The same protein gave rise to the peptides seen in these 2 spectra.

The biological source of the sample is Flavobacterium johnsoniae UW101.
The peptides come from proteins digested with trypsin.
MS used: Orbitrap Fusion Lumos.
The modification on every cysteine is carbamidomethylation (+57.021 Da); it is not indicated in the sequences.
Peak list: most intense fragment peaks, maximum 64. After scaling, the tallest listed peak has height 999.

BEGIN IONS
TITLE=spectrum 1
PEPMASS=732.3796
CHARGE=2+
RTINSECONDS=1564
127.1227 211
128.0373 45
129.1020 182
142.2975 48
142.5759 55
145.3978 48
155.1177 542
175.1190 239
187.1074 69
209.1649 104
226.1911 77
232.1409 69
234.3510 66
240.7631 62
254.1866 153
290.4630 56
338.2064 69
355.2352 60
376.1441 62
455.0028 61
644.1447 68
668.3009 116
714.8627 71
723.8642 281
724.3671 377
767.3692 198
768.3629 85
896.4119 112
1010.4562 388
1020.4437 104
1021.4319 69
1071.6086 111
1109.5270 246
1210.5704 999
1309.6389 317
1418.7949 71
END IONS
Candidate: [Delta:H(2)C(2)]-KVTVNEVNYTDR
ID confidence: 0.90
Explained peaks: a1 = 127.1227, b1 = 155.1177, y1 = 175.1190, a2 = 226.1911, b2 = 254.1866, b3-17 = 338.2064, b3 = 355.2352, y5 = 668.3009, prec-17(2+) = 723.8642, prec-17(2+) isotope = 724.3671, y6 = 767.3692, y7 = 896.4119, y8 = 1010.4562, y9 = 1109.5270, y10 = 1210.5704, y11 = 1309.6389

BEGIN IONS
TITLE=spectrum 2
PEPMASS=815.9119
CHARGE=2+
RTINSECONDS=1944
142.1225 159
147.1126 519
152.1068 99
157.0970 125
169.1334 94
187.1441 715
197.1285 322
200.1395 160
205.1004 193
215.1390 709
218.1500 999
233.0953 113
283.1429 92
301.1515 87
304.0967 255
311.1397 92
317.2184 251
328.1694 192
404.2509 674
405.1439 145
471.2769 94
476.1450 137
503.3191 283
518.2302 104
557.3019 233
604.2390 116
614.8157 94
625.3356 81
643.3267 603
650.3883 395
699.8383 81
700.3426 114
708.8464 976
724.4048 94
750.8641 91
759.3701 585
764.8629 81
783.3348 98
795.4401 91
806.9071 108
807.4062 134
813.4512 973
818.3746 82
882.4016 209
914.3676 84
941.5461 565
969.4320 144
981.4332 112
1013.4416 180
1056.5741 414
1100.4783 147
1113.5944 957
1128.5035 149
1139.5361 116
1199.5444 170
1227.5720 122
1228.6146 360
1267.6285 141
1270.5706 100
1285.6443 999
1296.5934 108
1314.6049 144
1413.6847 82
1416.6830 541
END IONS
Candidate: LTMGDGN[Deamidated]KYFVSVAK
ID confidence: 0.99
Explained peaks: y1 = 147.1126, a2 = 187.1441, b2-18 = 197.1285, y2-18 = 200.1395, internal TM-28 = 205.1004, b2 = 215.1390, y2 = 218.1500, internal TM = 233.0953, internal YF-28 = 283.1429, internal GN[Deamidated]K = 301.1515, internal MGD = 304.0967, internal YF = 311.1397, y3 = 317.2184, b3-18 = 328.1694, y4 = 404.2509, internal TMGD = 405.1439, y8(2+) = 471.2769, y5 = 503.3191, b5 = 518.2302, y10(2+) = 557.3019, y11(2+) = 614.8157, y12(2+) = 643.3267, y6 = 650.3883, y13-18(2+) = 699.8383, y13-18(2+) isotope = 700.3426, y13(2+) = 708.8464, y14(2+) = 759.3701, y7-18 = 795.4401, prec-18(2+) = 806.9071, prec-17(2+) = 807.4062, y7 = 813.4512, b8 = 818.3746, y8 = 941.5461, b9 = 981.4332, y9 = 1056.5741, y10 = 1113.5944, b10 = 1128.5035, b11 = 1227.5720, y11 = 1228.6146, y12-18 = 1267.6285, y12 = 1285.6443, b12-18 = 1296.5934, b12 = 1314.6049, b13 = 1413.6847, y13 = 1416.6830

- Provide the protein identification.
  Uncharacterized protein (Fjoh_5040, A5F9T6).

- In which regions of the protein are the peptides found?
  KVTVNEVNYTDR (98-109), LTMGDGNKYFVSVAK (179-193).

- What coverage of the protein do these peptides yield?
  27 of the 194 residues, or 14%.